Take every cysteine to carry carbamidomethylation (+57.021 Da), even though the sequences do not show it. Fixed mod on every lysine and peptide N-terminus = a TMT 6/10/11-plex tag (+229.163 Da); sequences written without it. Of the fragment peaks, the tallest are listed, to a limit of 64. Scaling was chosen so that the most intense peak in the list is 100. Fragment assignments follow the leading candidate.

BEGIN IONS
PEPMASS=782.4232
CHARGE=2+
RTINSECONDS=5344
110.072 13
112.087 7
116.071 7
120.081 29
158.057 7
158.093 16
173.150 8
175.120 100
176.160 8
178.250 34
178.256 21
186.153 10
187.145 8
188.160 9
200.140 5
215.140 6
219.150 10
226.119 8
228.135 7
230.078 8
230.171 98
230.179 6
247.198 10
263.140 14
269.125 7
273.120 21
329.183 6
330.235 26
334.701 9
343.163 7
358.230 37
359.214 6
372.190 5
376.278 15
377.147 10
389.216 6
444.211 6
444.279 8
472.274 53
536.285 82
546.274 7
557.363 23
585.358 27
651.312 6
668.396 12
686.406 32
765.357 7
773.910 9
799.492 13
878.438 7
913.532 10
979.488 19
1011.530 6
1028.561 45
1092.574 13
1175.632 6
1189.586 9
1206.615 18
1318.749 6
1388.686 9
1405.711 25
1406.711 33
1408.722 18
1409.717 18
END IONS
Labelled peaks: 175.120 = y1 +R, 389.216 = y3 +VD, 536.285 = y4 +F, 651.312 = y5 +D, 765.357 = y6 +N, 878.438 = y7 +L, 979.488 = y8 +T, 1092.574 = y9 +I, 1206.615 = y10 +N, 358.230 = b1 +Q, 472.274 = b2 +N, 585.358 = b3 +I, 686.406 = b4 +T, 799.492 = b5 +L, 913.532 = b6 +N, 1028.561 = b7 +D, 1175.632 = b8 +F, 158.093 = y1-NH3, 273.120 = y2-NH3, 372.190 = y3-NH3, 1189.586 = y10-NH3, 668.396 = b4-H2O, 1011.530 = b7-NH3, 330.235 = a1, 444.279 = a2, 557.363 = a3, 773.910 = prec-NH3++, 187.145 = internal IT-CO, 200.140 = internal NI-CO, 215.140 = internal IT, 228.135 = internal NI, 230.078 = internal ND, 329.183 = internal NIT, 343.163 = internal LND, 377.147 = internal NDF, 444.211 = internal TLND, 112.087 = imm(R-NH3), 120.081 = imm(F), 230.171 = tag ion
Proposed peptide: QNITLNDFVDR - confident
Formula: C65[13C]4H111N18[15N]O22 | Calculated mass: 1562.8256 Da | Mass error: +4.0 ppm | Cleavages seen: 9 of 10 | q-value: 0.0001 | Protein: UvrABC system protein C (uvrC, Q24WC0) | Precursor neutral mass: 1562.832 Da

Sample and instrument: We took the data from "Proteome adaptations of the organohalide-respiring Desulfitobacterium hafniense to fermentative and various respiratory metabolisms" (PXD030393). Species of origin: Desulfitobacterium hafniense DCB-2. Protease for the digest: trypsin. Acquisition details: instrument Orbitrap Fusion Lumos, fragmentation HCD.